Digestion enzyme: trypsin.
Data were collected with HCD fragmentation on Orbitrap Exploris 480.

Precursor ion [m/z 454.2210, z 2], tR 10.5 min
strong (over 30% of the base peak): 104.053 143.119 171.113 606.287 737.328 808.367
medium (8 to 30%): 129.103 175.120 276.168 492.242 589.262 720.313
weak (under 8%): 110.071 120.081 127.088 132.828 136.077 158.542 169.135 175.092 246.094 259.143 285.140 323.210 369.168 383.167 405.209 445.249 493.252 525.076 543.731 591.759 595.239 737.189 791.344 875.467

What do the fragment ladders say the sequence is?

Given a precursor m/z of 454.2210 and a charge of 2+, the neutral mass equals 906.427 Da.

y-ion series, C-terminus onward, starting at 19.018 (water plus a proton):
y1 175.120: +156.102 = R
y2 276.168: +101.048 = T
y3 405.209: +129.041 = E
y4 492.242: +87.033 = S
y5 606.287: +114.045 = N
y6 737.328: +131.041 = M
y7 808.367: +71.039 = A
Going from the last y ion to the whole peptide (MH+): 99.07 = V

Answer: the peptide is VAMNSETR, with calculated mass 906.423 Da.

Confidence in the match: high
Peak labels:
m/z 104.053: M immonium
m/z 143.119: a2
m/z 171.113: b2
m/z 175.120: y1
m/z 246.094: MN internal
m/z 259.143: y2-NH3
m/z 276.168: y2
m/z 369.168: y6^2+
m/z 405.209: y3
m/z 492.242: y4
m/z 589.262: y5-NH3
m/z 606.287: y5
m/z 737.328: y6
m/z 791.344: y7-NH3
m/z 808.367: y7